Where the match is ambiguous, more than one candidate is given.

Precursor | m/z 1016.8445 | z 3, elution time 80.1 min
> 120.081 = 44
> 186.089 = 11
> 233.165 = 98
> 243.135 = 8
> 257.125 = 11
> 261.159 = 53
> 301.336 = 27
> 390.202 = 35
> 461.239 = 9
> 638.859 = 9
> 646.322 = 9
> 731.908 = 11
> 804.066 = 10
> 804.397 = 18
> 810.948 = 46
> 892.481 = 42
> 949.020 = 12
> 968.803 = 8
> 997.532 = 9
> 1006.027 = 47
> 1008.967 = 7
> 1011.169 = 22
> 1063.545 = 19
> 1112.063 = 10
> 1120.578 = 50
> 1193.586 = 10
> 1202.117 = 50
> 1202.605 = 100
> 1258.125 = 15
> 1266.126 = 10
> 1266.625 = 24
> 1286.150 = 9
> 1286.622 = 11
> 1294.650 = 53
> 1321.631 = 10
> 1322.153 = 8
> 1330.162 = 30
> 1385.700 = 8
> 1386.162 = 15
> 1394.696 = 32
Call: FIEAGQYNDNLYGTSVQSVRFVAERGK
Conf.: 99%
Mods: none; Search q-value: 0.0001; Order not shown by the fragments: F1-I2, G13-T14, S15-V16, Q17-K27
Interpreted peaks: 120.081 imm. F | 186.089 GQ internal | 233.165 a2 | 243.135 IE internal | 257.125 AGQ internal | 261.159 b2 | 390.202 b3 | 461.239 b4 | 638.859 y11 2+ | 646.322 b6 | 731.908 y13 2+ | 810.948 y15 2+ | 892.481 y16 2+ | 949.020 y17 2+ | 997.532 y18-NH3 2+ | 1006.027 y18 2+ | 1011.169 p-NH3 3+ | 1063.545 y19 2+ | 1112.063 y20-NH3 2+ | 1120.578 y20 2+ | 1193.586 y21-NH3 2+ | 1202.117 y21 2+ | 1266.126 y22 2+ | 1266.625 y22 2+ 13C | 1286.150 y23-NH3 2+ | 1294.650 y23 2+ | 1321.631 y24-NH3 2+ | 1330.162 y24 2+ | 1385.700 y25-H2O 2+ | 1386.162 y25-NH3 2+ | 1394.696 y25 2+

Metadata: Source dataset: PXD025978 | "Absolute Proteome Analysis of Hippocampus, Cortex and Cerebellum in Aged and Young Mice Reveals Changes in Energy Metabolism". Species sampled: Mus musculus. Sample details: strain: C57BL/10J; extract: SDS lysate, MED FASP LysC and trypsin digest. Proteins were cut into peptides with trypsin. Instrument used: Q Exactive HF. Fragmentation used: HCD.